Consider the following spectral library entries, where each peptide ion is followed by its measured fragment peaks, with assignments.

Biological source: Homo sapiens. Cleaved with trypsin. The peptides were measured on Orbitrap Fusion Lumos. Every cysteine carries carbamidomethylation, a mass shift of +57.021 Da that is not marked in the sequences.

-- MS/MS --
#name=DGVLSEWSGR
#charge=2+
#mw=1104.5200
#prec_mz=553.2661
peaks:
(834.409, 100) "y7"
(721.326, 99) "y6"
(656.859, 59)
(272.124, 45) "b3"
(860.496, 33)
(136.075, 30)
(681.378, 30)
(634.295, 28) "y5"
(217.136, 27)
(863.456, 26)
(505.251, 24) "y4"
(201.123, 23)
(120.080, 22)
(608.335, 21)
(175.118, 21) "y1"
(676.380, 20)
(829.511, 18)
(794.456, 18)
(249.159, 17)
(229.118, 16)
(129.102, 16)
(573.317, 15)
(110.071, 15)
(178.193, 14)
(675.373, 14)
(244.130, 14) "a3"
(714.373, 13)
(147.112, 13)
(623.348, 12)
(771.885, 11)
(115.086, 11)
(143.081, 11)
(601.373, 11)
(731.407, 10)
(789.469, 10)
(133.043, 10)
(277.154, 10)
(613.328, 10)
(159.091, 10) "immonium W"
(859.502, 10)
(750.377, 9)
(487.297, 9)
(772.403, 9)
(173.056, 9) "b2"
(216.097, 9)
(1067.512, 9)
(716.427, 9)
(572.816, 8)
(199.180, 8)
(460.288, 8)
(488.284, 8)
(658.373, 8)
(197.128, 8)
(1002.502, 8)
(407.266, 8)
(226.118, 8)
(129.065, 8)
(760.401, 8)
(694.855, 8)
(748.436, 8)
(344.146, 8)
(425.274, 7)
(456.317, 7)
(185.165, 7)
Estimated probability: 0.99